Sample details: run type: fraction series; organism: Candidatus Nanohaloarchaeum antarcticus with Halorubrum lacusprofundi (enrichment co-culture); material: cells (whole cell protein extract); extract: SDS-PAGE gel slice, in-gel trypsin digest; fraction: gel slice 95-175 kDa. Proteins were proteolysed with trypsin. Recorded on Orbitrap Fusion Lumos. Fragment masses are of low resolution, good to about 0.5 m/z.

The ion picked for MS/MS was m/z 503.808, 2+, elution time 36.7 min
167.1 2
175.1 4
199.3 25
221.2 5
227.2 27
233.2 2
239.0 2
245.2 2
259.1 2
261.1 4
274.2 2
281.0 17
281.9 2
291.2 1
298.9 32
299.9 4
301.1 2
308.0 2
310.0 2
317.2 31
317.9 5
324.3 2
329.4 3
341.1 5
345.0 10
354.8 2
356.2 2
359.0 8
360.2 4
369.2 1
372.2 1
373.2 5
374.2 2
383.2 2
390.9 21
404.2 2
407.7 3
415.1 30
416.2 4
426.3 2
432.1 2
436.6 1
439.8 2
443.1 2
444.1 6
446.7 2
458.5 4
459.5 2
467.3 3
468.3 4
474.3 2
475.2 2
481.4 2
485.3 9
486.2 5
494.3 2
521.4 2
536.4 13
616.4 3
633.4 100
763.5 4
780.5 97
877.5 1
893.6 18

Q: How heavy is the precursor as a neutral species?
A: Taking the proton mass 1.00728 off the m/z and then multiplying by 2 gives 1005.601 Da.

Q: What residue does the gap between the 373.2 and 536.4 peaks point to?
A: The separation is 163.2, consistent with tyrosine (Y) at residue mass 163.1.

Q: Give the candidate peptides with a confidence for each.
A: ILFPYVVR [0.99]

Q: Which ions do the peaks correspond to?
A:
m/z 633.4: y5
m/z 780.5: y6
m/z 317.2: y5 2+
m/z 227.2: b2
m/z 199.3: a2
m/z 390.9: y6 2+
m/z 893.6: y7
m/z 536.4: y4
m/z 373.2: y3
m/z 763.5: y6-NH3
m/z 175.1: y1

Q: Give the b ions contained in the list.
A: b2.

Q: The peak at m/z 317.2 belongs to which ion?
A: m/z 317.2 is labelled y5 2+, which refers to the last 5 residues (PYVVR), charge 2+.

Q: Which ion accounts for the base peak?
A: m/z 633.4 corresponds to y5, i.e. the last 5 residues (PYVVR), charge 1+.

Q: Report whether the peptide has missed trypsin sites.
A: None were missed.